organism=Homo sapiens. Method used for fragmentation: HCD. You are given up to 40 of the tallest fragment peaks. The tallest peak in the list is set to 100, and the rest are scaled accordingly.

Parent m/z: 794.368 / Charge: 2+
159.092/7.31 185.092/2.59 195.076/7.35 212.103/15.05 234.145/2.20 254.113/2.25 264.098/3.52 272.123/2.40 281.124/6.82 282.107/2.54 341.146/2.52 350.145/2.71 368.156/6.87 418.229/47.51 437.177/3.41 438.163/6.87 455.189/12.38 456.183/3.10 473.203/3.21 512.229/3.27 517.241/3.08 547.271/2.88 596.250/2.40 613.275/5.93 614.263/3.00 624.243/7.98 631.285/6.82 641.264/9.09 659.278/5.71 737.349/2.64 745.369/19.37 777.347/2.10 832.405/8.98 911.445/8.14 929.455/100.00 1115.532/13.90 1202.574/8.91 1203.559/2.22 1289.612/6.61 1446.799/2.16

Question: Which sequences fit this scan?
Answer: NPSSSWPSPTEPSSK
Reliability: 99%

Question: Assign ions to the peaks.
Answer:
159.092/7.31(imm W) 185.092/2.59(internal-PS) 195.076/7.35(b2-NH3) 212.103/15.05(b2) 234.145/2.20(y2) 254.113/2.25(internal-PSS-H2O) 264.098/3.52(unknown) 272.123/2.40(internal-PSS) 281.124/6.82(b3-H2O) 282.107/2.54(b3-NH3) 341.146/2.52(unknown) 350.145/2.71(unknown) 368.156/6.87(b4-H2O) 418.229/47.51(y4) 437.177/3.41(unknown) 438.163/6.87(unknown) 455.189/12.38(b5-H2O) 456.183/3.10(unknown) 473.203/3.21(b5) 512.229/3.27(unknown) 517.241/3.08(unknown) 547.271/2.88(y5) 596.250/2.40(unknown) 613.275/5.93(unknown) 614.263/3.00(unknown) 624.243/7.98(unknown) 631.285/6.82(y6-NH3) 641.264/9.09(b6-H2O) 659.278/5.71(b6) 737.349/2.64(y14^2+) 745.369/19.37(y7) 777.347/2.10(unknown) 832.405/8.98(y8) 911.445/8.14(y9-H2O) 929.455/100.00(y9) 1115.532/13.90(y10) 1202.574/8.91(y11) 1203.559/2.22(unknown) 1289.612/6.61(y12) 1446.799/2.16(unknown)

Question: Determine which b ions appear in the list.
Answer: b2, b5 and b6.

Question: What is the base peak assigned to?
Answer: Peak m/z 929.455 -> y9: the last 9 residues (PSPTEPSSK), charge 1+.